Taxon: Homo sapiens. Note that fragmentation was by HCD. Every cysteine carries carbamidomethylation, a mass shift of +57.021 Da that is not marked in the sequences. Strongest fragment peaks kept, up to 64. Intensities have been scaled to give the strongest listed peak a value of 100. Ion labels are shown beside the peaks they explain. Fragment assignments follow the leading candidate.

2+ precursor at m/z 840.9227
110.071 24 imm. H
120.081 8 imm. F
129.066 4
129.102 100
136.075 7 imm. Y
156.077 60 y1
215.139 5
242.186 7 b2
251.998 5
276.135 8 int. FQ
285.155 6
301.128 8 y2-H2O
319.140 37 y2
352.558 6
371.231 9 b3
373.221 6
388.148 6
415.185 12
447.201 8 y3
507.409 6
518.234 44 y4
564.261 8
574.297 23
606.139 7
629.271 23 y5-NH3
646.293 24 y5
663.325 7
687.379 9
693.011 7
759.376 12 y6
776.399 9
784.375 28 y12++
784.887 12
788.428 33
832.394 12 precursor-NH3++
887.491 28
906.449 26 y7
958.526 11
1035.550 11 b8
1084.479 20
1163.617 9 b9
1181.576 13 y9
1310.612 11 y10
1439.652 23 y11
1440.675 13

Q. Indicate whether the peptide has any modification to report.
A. None.

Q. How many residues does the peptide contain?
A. A total of 13 residues.

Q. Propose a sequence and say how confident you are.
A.
- IKEEFQFLQAQYH (0.99)

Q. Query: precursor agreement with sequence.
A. From the calculated m/z, 840.9227, an error of +0.1 ppm follows.